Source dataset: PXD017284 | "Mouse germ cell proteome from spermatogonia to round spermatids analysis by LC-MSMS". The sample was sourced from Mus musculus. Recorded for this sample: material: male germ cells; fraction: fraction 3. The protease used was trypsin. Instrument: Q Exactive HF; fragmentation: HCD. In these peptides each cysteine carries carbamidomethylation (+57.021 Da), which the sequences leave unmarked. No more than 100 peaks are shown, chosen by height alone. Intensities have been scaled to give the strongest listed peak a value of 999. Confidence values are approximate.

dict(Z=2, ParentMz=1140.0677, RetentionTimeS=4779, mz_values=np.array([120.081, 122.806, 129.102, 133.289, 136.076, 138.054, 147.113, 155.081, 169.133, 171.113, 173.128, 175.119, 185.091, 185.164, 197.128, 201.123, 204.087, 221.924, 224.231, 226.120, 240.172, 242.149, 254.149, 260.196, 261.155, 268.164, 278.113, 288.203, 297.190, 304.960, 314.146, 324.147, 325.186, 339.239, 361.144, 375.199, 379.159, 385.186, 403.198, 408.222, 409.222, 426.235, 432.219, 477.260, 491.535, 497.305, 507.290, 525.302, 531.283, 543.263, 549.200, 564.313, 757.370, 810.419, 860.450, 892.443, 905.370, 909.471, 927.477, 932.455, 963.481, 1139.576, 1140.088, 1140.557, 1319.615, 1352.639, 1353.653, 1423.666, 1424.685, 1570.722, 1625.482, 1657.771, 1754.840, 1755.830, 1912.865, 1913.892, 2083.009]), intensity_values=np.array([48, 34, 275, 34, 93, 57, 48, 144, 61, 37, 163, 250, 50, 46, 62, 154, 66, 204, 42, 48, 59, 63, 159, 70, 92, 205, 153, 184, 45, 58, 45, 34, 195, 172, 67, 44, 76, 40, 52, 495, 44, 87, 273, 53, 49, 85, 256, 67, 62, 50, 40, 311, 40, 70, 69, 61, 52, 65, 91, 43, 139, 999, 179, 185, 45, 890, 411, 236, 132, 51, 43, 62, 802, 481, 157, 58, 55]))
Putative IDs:
#1 VPGLGTPSFAPYEANVDFEIR: 99%
Modified residues: none | Formula: C105H155N25O32 | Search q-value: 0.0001 | Observed mass: 2278.121 Da
What each peak is:
120.081 F immonium
136.076 Y immonium
155.081 internal-PG
169.133 a2
171.113 internal-GL
175.119 y1
185.091 internal-PS
197.128 b2
254.149 b3
268.164 internal-PGL
288.203 y2
325.186 internal-PGLG
403.198 internal-PSFA
426.235 internal-PGLGT
497.305 a6
507.290 b6-H2O
525.302 b6
564.313 y4
892.443 y7
909.471 b10-H2O
927.477 b10
963.481 y8
1352.639 y11
1353.653 y11 13C
1423.666 y12
1570.722 y13
1657.771 y14
1754.840 y15
1755.830 y15 13C
1912.865 y17
2083.009 y19